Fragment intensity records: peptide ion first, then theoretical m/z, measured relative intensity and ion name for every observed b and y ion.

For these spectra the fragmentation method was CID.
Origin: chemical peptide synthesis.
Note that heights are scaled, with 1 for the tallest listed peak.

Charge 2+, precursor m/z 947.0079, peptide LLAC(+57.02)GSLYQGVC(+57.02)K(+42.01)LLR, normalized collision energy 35
288.2030/0.040 = y2+
401.2871/0.080 = y3+
458.2432/0.030 = b4+
515.2646/0.020 = b5+
571.3926/0.130 = y4+
602.2966/0.060 = b6+
715.3807/0.140 = b7+
718.3900/0.030 = y12++
731.4233/0.610 = y5+
798.4053/0.270 = y13++
830.4917/0.130 = y6+
833.9238/0.330 = y14++
859.9520/0.120 = b15++
878.4440/0.160 = b8+
887.5131/0.980 = y7+
890.4658/0.030 = y15++
1006.5026/0.240 = b9+
1015.5717/0.730 = y8+
1063.5240/0.050 = b10+
1162.5925/0.220 = b11+
1178.6350/1.000 = y9+
1291.7191/0.250 = y10+
1322.6232/0.060 = b12+
1378.7511/0.120 = y11+
1435.7726/0.230 = y12+
1492.7286/0.080 = b13+
1595.8032/0.040 = y13+
1605.8127/0.090 = b14+
1666.8403/0.030 = y14+
1718.8969/0.120 = b15+

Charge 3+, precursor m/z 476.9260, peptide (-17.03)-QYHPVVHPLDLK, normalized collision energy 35
147.1128/0.020 = y1+
260.1969/0.350 = y2+
293.1840/0.050 = y5++
361.7134/0.030 = y6++
411.2476/0.020 = y7++
412.1616/0.160 = b3+
422.7086/0.090 = b7++
460.7818/0.010 = y8++
471.2350/0.070 = b8++
509.2143/0.170 = b4+
577.8376/0.010 = y10++
585.3607/1.000 = y5+
608.2827/0.010 = b5+
641.8326/0.040 = b11++
707.3511/0.040 = b6+
844.4100/0.070 = b7+

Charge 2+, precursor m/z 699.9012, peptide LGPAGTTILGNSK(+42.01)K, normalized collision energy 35
268.1656/0.020 = b3+
317.2183/0.030 = y2+
339.2027/0.050 = b4+
396.2242/0.050 = b5+
404.2504/0.080 = y3+
497.2718/0.050 = b6+
518.2933/0.110 = y4+
575.3148/0.600 = y5+
598.3195/0.040 = b7+
614.8484/1.000 = y12++
643.3591/0.180 = y13++
688.3988/0.480 = y6+
711.4036/0.050 = b8+
801.4829/0.210 = y7+
824.4876/0.180 = b9+
881.5091/0.040 = b10+
902.5306/0.300 = y8+
995.5520/0.040 = b11+
1003.5782/0.170 = y9+
1060.5997/0.310 = y10+
1082.5841/0.020 = b12+
1131.6368/0.040 = y11+
1228.6896/0.010 = y12+
1252.6896/0.060 = b13+

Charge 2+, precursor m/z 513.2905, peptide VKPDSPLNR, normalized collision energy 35
228.1707/0.200 = b2+
399.7089/0.210 = y7++
440.2504/0.030 = b4+
463.7563/0.060 = y8++
499.2987/0.020 = y4+
586.3307/0.110 = y5+
701.3577/0.010 = y6+
798.4105/1.000 = y7+

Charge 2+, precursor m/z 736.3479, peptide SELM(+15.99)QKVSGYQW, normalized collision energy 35
217.0819/0.020 = b2+
330.1660/0.040 = b3+
333.1557/0.220 = y2+
477.2014/0.120 = b4+
488.7420/0.020 = b9++
496.2191/0.060 = y3+
553.2405/0.120 = y4+
570.2737/0.190 = b10++
571.7686/0.050 = y9++
605.2599/0.180 = b5+
628.3106/0.410 = y10++
634.3030/1.000 = b11++
640.2725/0.320 = y5+
692.8319/0.040 = y11++
832.4233/0.610 = b7+
867.4359/0.130 = y7+
919.4553/0.390 = b8+
976.4768/0.150 = b9+
995.4945/0.110 = y8+
1139.5402/0.490 = b10+
1142.5299/0.090 = y9+
1255.6140/0.020 = y10+
1267.5988/0.140 = b11+

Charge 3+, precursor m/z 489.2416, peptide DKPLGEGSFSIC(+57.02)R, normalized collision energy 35
171.0946/0.031 = b3++
175.1190/0.073 = y1+
224.6205/0.021 = y3++
227.6366/0.062 = b4++
244.1292/0.135 = b2+
268.1365/0.115 = y4++
320.6687/0.073 = b6++
335.1496/0.344 = y2+
341.6707/0.438 = y5++
349.1794/0.031 = b7++
385.1867/0.115 = y6++
392.6954/0.208 = b8++
413.6974/0.229 = y7++
448.2337/0.542 = y3+
454.2660/0.135 = b4+
466.2296/0.500 = b9++
478.2187/0.115 = y8++
506.7295/0.052 = y9++
509.7456/0.281 = b10++
511.2875/0.042 = b5+
535.2657/1.000 = y4+
566.2877/0.083 = b11++
611.7979/0.375 = y11++
640.3301/0.229 = b6+
646.3030/0.156 = b12++
675.8453/0.031 = y12++
682.3341/0.292 = y5+
697.3515/0.083 = b7+
769.3661/0.031 = y6+
784.3835/0.208 = b8+
826.3876/0.042 = y7+
931.4520/0.083 = b9+
1018.4840/0.021 = b10+

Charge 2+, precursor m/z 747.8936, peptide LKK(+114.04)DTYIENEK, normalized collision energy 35
242.1863/0.100 = b2+
276.1554/0.050 = y2+
390.1983/0.240 = y3+
448.7216/0.020 = y7++
484.3242/0.330 = b3+
519.2409/0.340 = y4+
553.2980/0.020 = b8++
599.3511/0.310 = b4+
610.3195/0.050 = b9++
627.3041/0.410 = y9++
632.3250/0.290 = y5+
674.8408/0.210 = b10++
691.3515/1.000 = y10++
700.3988/0.100 = b5+
795.3883/0.180 = y6+
863.4622/0.220 = b6+
896.4360/0.530 = y7+
976.5462/0.440 = b7+
1011.4630/0.750 = y8+
1105.5887/0.330 = b8+
1219.6317/0.100 = b9+
1253.6008/0.870 = y9+
1348.6743/0.150 = b10+